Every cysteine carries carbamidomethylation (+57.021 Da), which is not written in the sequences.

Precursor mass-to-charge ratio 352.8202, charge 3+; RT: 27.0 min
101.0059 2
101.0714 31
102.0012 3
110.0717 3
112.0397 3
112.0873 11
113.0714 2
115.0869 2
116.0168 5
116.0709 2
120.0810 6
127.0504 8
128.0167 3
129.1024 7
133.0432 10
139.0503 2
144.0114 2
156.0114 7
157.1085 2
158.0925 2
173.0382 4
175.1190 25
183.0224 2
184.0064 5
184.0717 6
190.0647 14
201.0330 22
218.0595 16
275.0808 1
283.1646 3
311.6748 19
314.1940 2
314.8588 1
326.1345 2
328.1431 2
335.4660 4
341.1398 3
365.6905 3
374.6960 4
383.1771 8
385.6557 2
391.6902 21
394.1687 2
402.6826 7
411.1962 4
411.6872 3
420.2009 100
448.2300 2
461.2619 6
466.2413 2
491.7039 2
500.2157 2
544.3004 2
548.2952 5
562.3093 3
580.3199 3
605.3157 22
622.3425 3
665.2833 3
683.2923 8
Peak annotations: 175.1190 (y1 +R) | 283.1646 (y4++ +SFR) | 622.3425 (y5 +G) | 311.6748 (y5++) | 391.6902 (y6++ +C) | 420.2009 (y7++ +G) | 500.2157 (y8++ +C) | 218.0595 (b2 +GC) | 275.0808 (b3 +G) | 157.1085 (y1-H2O) | 158.0925 (y1-NH3) | 314.1940 (y2-NH3) | 461.2619 (y3-NH3) | 548.2952 (y4-NH3) | 605.3157 (y5-NH3) | 383.1771 (y6-NH3++) | 411.1962 (y7-H2O++) | 411.6872 (y7-NH3++) | 491.7039 (y8-NH3++) | 190.0647 (a2) | 448.2300 (internal GSFR) | 112.0873 (immonium R-NH3) | 120.0810 (immonium F) | 133.0432 (immonium C(cam))
Proposed peptides:
#1 GCGCGSFRR | confident, 99%
Formula: C40H65N17O13S2 | Share of listed intensity explained: 63% | Bond coverage: 6 of 8 | Order not fixed by the main ion series: S6-R8

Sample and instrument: The specimen is from Homo sapiens. The sample: method: Q Exactive, nanoUPLC C18, data-dependent MS/MS; material: archaeological dental calculus; extract: FASP tryptic peptides. Fragmentation used: HCD.